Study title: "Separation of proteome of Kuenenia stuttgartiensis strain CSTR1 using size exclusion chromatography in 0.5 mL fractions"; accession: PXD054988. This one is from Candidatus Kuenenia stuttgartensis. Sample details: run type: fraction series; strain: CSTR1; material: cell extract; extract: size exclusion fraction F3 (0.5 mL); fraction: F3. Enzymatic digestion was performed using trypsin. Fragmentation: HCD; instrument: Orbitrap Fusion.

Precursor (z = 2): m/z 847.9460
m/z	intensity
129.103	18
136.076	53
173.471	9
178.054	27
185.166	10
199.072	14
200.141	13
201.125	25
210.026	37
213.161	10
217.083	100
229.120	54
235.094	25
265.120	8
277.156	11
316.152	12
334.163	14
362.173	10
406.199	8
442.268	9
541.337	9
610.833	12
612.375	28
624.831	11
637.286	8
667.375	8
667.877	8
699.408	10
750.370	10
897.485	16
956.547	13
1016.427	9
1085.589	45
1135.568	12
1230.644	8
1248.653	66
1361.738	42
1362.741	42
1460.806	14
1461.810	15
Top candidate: AKELGLSSGLEYLVES [0.99]
Mods: none; Molecular formula: C75H123N17O27; Calculated mass: 1693.8774 Da; Mass error: +0.0 ppm; Explained intensity: 75%; Cleavages seen: 9 of 15; Source protein: Hypothetical (Diheme) protein (KsCSTR_07890, Q1PZE6); Species: Kuenenia stuttgartiensis; Measured neutral mass: 1693.877 Da; Residues whose order the peaks leave open: A1-K2, E3-L4, G5-L6, S8-L10, E15-S16
Annotated peaks:
| m/z | ion |
|---|---|
| 136.076 | imm(Y) |
| 185.166 | int LV-CO |
| 200.141 | b2 |
| 201.125 | int LS |
| 213.161 | int LV |
| 217.083 | y2-H2O |
| 229.120 | int VE |
| 235.094 | y2 |
| 277.156 | int YL |
| 316.152 | y3-H2O |
| 334.163 | y3 |
| 406.199 | int LEY |
| 442.268 | b4 |
| 612.375 | b6 |
| 624.831 | b12++ |
| 699.408 | b7 |
| 956.547 | b10 |
| 1085.589 | b11 |
| 1230.644 | b12-H2O |
| 1248.653 | b12 |
| 1361.738 | b13 |
| 1362.741 | b13 isotope |
| 1460.806 | b14 |
| 1461.810 | b14 isotope |